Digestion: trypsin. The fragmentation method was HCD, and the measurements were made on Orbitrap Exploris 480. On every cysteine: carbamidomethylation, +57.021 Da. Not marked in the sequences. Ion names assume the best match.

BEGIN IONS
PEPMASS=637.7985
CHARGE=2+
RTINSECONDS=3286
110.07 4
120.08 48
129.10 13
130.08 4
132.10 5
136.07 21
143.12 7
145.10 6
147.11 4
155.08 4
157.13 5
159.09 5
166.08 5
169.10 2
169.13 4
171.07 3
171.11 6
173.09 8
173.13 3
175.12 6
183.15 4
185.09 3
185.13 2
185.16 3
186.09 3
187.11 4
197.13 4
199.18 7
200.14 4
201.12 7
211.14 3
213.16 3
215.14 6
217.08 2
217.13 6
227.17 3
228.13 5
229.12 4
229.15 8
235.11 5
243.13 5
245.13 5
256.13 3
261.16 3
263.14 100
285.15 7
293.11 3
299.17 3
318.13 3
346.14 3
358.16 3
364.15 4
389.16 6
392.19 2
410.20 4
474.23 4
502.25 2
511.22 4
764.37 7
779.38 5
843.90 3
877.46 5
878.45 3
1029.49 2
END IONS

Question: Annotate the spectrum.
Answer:
| m/z | ion |
|---|---|
| 120.08 | immonium F |
| 136.07 | immonium Y |
| 145.10 | a2 |
| 155.08 | b2-H2O |
| 166.08 | y1 |
| 173.09 | b2 |
| 201.12 | internal DI-CO |
| 215.14 | internal IE-CO |
| 217.08 | internal TD |
| 229.12 | internal DI |
| 235.11 | internal YA |
| 243.13 | internal IE |
| 245.13 | y2-H2O |
| 256.13 | b3-H2O |
| 263.14 | y2 |
| 293.11 | internal EY |
| 318.13 | internal TTD |
| 346.14 | internal EYA-H2O |
| 358.16 | internal DIE |
| 364.15 | internal EYA |
| 389.16 | b4 |
| 392.19 | y3-H2O |
| 410.20 | y3 |
| 502.25 | b5 |

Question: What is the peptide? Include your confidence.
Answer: ATTDIEYAFPF
Reliability: 0.99
Alternative assignments: none in contention

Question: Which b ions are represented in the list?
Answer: b2, b4 and b5.